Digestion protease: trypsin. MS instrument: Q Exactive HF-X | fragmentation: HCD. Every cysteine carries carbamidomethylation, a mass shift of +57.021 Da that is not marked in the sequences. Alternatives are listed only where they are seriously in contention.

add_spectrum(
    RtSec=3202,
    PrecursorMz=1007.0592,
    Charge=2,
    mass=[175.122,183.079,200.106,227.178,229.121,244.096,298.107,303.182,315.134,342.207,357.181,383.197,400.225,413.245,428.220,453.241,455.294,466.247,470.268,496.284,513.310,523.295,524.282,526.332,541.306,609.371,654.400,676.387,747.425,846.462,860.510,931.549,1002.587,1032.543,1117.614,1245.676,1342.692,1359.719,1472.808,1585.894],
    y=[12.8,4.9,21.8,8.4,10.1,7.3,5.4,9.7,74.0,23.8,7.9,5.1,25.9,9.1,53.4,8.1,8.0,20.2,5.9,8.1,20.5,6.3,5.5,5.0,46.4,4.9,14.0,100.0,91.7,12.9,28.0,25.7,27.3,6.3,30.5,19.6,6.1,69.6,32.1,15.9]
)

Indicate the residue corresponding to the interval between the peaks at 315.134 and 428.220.
The spacing of 113.086 matches leucine or isoleucine (L/I), whose residue mass is 113.084.

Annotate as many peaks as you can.
y1 +R = 175.122; y2 +Q = 303.182; y3 +Y = 466.247; y5 +PI = 676.387; y6 +A = 747.425; y7 +I = 860.510; y8 +A = 931.549; y9 +A = 1002.587; y10 +D = 1117.614; y11 +Q = 1245.676; y12 +N = 1359.719; y13 +I = 1472.808; y14 +L = 1585.894; b2 +AQ = 200.106; b3 +D = 315.134; b4 +I = 428.220; b5 +L = 541.306; y12-NH3 = 1342.692; b2-NH3 = 183.079; b3-NH3 = 298.107; b5-H2O = 523.295; b5-NH3 = 524.282; a4 = 400.225; a5 = 513.310; int(IL) = 227.178; int(DI) = 229.121; int(QD) = 244.096; int(DIL) = 342.207; int(QDI) = 357.181; int(DILI) = 455.294; int(QDIL) = 470.268

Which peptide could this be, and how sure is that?
AQDILINQDAAIAPIYQR - firm

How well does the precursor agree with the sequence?
Error +17.3 ppm vs. calculated m/z 1007.0418.

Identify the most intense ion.
The ion observed at m/z 676.387 is y5. It represents the last 5 residues (PIYQR), charge 1+.

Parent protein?
Peptide ABC transporter substrate-binding protein (CNY62_04075, A0A1D2L0Z2, Brochothrix thermosphacta), residues 510 to 527 (other genes whose proteins hold it: 1).

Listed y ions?
y1, y2, y3, y5, y6, y7, y8, y9, y10, y11, y12, y13 and y14.